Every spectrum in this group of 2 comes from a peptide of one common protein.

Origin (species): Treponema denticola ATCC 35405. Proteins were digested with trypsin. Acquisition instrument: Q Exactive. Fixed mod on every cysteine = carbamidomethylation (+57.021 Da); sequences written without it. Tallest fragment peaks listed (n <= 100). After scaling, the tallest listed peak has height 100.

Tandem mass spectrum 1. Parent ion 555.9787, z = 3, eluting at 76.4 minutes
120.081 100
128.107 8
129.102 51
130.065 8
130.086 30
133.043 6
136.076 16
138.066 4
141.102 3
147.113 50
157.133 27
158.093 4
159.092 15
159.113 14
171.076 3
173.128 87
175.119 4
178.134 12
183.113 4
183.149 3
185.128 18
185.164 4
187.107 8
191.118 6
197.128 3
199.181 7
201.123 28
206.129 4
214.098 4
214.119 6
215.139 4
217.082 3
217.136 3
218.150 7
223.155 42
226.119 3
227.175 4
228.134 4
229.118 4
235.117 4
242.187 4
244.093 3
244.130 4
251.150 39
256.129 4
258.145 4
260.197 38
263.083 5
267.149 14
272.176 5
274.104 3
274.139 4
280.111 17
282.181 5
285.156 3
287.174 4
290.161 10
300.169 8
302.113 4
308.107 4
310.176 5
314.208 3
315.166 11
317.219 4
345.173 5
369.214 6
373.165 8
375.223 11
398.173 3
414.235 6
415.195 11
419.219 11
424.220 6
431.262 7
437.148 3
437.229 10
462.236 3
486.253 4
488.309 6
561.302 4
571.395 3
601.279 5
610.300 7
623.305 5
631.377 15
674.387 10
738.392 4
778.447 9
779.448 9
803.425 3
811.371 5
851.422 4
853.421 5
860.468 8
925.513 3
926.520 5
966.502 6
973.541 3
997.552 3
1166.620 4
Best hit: SILSVSLLDKWNYK
How sure: very strong
Next best: none close
Explained peaks: {"y1 +K": 147.113, "y2 +Y": 310.176, "y3 +N": 424.220, "y4 +W": 610.300, "y5 +K": 738.392, "y6 +D": 853.421, "y7 +L": 966.502, "y9 +SL": 1166.620, "b2 +SI": 201.123, "b3 +L": 314.208, "y1-H2O": 129.102, "y1-NH3": 130.086, "b2-H2O": 183.113, "a2": 173.128, "SVS-H2O internal": 256.129, "SVS internal": 274.139, "imm. Y": 136.076, "imm. W": 159.092}

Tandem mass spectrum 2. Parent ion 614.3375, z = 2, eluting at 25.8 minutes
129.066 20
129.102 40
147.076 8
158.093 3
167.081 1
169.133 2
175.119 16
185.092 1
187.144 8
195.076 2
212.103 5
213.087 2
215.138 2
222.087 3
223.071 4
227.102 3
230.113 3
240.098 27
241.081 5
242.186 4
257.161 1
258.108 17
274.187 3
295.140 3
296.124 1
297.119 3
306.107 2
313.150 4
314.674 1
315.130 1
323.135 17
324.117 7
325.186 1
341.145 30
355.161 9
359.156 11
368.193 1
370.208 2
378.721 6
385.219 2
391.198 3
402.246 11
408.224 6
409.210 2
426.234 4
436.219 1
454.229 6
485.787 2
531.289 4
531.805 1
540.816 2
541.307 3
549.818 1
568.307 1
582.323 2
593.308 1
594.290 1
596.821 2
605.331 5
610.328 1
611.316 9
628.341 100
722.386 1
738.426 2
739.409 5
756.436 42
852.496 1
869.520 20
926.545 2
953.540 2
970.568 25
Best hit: EQTIKPEQVR
How sure: very strong
Next best: none close
Explained peaks: {"y1 +R": 175.119, "y2 +V": 274.187, "y3 +Q": 402.246, "y4 +E": 531.289, "y5 +P": 628.341, "y5++": 314.674, "y6 +K": 756.436, "y6++": 378.721, "y7 +I": 869.520, "y8 +T": 970.568, "y8++": 485.787, "y9++ +Q": 549.818, "b2 +EQ": 258.108, "b3 +T": 359.156, "y1-NH3": 158.093, "y2-NH3": 257.161, "y3-NH3": 385.219, "y5-H2O": 610.328, "y5-NH3": 611.316, "y6-H2O": 738.426, "y6-NH3": 739.409, "y6-NH3++": 370.208, "y7-NH3": 852.496, "y8-NH3": 953.540, "y9-H2O++": 540.816, "y9-NH3++": 541.307, "b2-H2O": 240.098, "b2-NH3": 241.081, "b3-H2O": 341.145, "b4-H2O": 454.229, "b5-H2O": 582.323, "a2": 230.113, "prec-H2O++": 605.331, "TI-CO internal": 187.144, "TI internal": 215.138, "PE internal": 227.102, "IK internal": 242.186, "PEQ internal": 355.161}

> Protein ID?
Uncharacterized protein (TDE_0843, Q73PF6).

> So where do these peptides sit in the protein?
EQTIKPEQVR (50-59), SILSVSLLDKWNYK (60-73).

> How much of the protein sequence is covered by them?
The peptides cover 24 of the 341 residues, i.e. 7%.